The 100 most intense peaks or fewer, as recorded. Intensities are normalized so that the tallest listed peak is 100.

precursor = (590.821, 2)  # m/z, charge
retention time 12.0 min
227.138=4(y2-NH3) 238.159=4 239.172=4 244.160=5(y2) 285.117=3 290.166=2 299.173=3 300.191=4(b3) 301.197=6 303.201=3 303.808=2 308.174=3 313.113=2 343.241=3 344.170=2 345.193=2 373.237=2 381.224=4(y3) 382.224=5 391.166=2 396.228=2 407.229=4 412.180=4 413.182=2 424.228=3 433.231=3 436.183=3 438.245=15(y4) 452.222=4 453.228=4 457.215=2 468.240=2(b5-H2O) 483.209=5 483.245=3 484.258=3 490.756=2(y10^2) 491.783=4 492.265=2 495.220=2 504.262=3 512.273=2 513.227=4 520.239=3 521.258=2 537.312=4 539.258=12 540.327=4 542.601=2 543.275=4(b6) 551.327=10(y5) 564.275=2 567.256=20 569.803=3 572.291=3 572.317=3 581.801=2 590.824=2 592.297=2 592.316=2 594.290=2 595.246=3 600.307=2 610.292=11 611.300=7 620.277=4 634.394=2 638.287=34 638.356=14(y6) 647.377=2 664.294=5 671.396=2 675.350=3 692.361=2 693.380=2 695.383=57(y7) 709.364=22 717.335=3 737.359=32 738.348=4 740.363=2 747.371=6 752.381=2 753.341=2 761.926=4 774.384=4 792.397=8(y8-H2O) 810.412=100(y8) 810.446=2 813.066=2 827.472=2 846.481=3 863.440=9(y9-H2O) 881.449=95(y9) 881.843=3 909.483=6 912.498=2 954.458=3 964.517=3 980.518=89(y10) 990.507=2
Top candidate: TVVADGSLGHPK
Est. probability: 99%
Mods: none | Calculated mass: 1179.6248 Da | Organism: Mus musculus | Order not shown by the fragments: T1-V2, P11-K12

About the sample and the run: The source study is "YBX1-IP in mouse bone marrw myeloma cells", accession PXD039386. Species of origin: Mus musculus. Sample details: material: bone marrow myeloma cells; treatment: immunoprecipitation with anti-YBX1 antibody; extract: YBX1 immunoprecipitate, in-gel trypsin digest. Digestion enzyme: trypsin. Note that the data were acquired on Q Exactive HF with CID fragmentation.